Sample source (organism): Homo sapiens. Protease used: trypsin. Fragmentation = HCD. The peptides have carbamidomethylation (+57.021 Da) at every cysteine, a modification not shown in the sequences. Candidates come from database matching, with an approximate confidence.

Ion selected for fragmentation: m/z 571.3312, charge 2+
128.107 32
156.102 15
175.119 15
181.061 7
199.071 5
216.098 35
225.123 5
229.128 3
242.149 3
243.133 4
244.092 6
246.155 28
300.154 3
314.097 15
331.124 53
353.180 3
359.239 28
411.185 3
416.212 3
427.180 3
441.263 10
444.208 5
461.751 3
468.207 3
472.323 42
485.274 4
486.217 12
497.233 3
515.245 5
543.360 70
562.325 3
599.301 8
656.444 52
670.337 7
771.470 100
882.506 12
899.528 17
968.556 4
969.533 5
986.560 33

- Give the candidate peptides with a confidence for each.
  (ac)-ISQDLALIAR, 99%

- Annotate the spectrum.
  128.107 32 a1
156.102 15 b1
175.119 15 y1
181.061 7 unassigned
199.071 5 unassigned
216.098 35 int(SQ)
225.123 5 b2-H2O
229.128 3 y2-NH3
242.149 3 unassigned
243.133 4 b2
244.092 6 int(QD)
246.155 28 y2
300.154 3 int(DLA)
314.097 15 unassigned
331.124 53 int(SQD)
353.180 3 b3-H2O
359.239 28 y3
411.185 3 unassigned
416.212 3 unassigned
427.180 3 unassigned
441.263 10 y8-H2O++
444.208 5 int(SQDL)
461.751 3 unassigned
468.207 3 b4-H2O
472.323 42 y4
485.274 4 y9-NH3++
486.217 12 b4
497.233 3 unassigned
515.245 5 unassigned
543.360 70 y5
562.325 3 prec-H2O++
599.301 8 b5
656.444 52 y6
670.337 7 b6
771.470 100 y7
882.506 12 y8-NH3
899.528 17 y8
968.556 4 y9-H2O
969.533 5 y9-NH3
986.560 33 y9